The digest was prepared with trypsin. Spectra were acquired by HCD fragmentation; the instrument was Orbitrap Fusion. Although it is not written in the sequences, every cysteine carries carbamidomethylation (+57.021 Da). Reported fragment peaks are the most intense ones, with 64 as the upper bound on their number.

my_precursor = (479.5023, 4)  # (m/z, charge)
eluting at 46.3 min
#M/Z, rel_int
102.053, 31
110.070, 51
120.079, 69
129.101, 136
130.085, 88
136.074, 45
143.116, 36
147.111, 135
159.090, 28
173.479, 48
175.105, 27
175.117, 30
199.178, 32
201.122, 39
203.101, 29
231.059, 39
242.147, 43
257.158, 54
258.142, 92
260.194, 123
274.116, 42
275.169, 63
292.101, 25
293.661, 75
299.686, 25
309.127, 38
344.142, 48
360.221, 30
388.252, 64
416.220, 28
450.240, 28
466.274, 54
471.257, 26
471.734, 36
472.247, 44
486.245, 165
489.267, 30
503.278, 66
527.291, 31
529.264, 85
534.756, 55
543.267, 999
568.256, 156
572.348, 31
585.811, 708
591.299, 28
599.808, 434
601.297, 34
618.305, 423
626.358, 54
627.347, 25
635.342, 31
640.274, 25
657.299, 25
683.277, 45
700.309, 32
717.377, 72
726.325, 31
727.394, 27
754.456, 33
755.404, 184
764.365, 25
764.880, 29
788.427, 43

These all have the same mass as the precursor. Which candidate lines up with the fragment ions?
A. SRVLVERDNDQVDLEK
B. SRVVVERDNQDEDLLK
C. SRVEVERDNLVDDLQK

C fits best. Matches among the b and y ions: 2 for A, 3 for B and 11 for C.

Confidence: 0.99
Peak annotations:
- 102.053: imm(E)
- 129.101: y1-18
- 130.085: y1-17
- 147.111: y1
- 231.059: internal-DD
- 242.147: internal-LQ
- 257.158: y2-18
- 258.142: y2-17
- 275.169: y2
- 344.142: internal-DDL
- 388.252: y3
- 472.247: b4
- 486.245: b8^2
- 503.278: y4
- 534.756: b9-17^2
- 543.267: b9^2
- 591.299: b10-17^2
- 599.808: b10^2
- 618.305: y5
- 717.377: y6
- 764.365: b13^2